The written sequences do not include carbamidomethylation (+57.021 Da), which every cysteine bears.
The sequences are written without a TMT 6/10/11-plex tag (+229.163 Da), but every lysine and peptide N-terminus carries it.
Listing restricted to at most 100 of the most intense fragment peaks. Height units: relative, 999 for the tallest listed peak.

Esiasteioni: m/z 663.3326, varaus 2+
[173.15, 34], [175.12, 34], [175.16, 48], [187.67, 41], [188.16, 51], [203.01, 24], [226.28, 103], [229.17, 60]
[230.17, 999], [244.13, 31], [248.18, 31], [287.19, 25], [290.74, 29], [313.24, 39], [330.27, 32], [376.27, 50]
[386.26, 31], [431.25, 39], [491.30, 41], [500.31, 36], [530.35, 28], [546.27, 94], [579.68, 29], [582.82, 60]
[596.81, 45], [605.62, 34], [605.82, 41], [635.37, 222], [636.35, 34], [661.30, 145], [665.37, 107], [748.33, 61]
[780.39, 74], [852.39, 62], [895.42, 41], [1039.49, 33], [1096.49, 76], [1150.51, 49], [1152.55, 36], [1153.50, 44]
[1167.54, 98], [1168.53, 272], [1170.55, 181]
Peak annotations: 230.17 (intact tag), 287.19 (b1), 431.25 (b3), 491.30 (y2), 546.27 (b4), 596.81 (b8++), 661.30 (b5), 665.37 (y4), 748.33 (b6), 780.39 (y5), 895.42 (y6)
Top hit: GGSDDSSKD [firm, 99%]
PTMs: only the fixed ones
Elemental formula: C47[13C]8H90N12[15N]2O23
Theoretical neutral mass: 1324.6512 Da
Species: Homo sapiens
Measured neutral mass: 1324.651 Da
Peptide ends: one end was not made by the enzyme
Order not fixed by the main ion series: G2-S3

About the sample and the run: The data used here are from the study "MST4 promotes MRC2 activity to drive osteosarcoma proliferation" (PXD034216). Taxonomy: Homo sapiens. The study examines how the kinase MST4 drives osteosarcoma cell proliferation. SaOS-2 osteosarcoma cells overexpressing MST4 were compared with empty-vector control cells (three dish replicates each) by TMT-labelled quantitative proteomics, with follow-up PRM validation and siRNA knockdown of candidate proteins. Recorded for this sample: strain: SaOS-2; material: osteosarcoma cells; tmt mix: MST4 overexpression and empty vector control, three replicates each. Proteins were subjected to digestion with trypsin. Instrument: Orbitrap Fusion; fragmentation: HCD.